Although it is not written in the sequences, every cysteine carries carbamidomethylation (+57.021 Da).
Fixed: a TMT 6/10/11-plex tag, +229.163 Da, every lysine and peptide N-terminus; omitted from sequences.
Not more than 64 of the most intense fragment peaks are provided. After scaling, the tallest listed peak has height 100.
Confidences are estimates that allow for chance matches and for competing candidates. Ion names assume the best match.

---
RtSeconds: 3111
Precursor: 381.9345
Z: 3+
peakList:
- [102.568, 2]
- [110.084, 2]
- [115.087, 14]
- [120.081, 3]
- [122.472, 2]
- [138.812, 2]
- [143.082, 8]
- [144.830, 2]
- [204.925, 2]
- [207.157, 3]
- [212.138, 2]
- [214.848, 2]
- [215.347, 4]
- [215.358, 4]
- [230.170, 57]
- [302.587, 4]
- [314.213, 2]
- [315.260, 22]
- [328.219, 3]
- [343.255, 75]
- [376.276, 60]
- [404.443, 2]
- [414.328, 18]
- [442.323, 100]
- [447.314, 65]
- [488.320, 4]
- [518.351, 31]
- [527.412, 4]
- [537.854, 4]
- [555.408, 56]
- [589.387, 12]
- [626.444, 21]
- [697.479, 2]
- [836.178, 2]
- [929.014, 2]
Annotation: 376.276 y_1, 447.314 y_2, 518.351 y_3, 589.387 y_4, 343.255 b_1, 442.323 b_2, 555.408 b_3, 626.444 b_4, 697.479 b_5, 315.260 a_1, 414.328 a_2, 527.412 a_3, 115.087 AA-CO internal, 143.082 AA internal, 230.170 tag ion
Ranking: {"LVIAAAK": "fairly confident"}
Chemical formula: C48[13C]8H100N10[15N]2O12; Calculated monoisotopic mass: 1142.7793 Da; Precursor mass error: +2.1 ppm; Explained intensity: 91%; Bond coverage: 6 of 6; Observed mass: 1142.782 Da

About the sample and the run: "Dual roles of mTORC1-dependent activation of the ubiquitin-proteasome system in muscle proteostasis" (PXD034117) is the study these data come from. The material is from Mus musculus. Experimental condition: material: skeletal muscle. Enzymatic digestion was performed using trypsin. The peptides were measured on Q Exactive HF.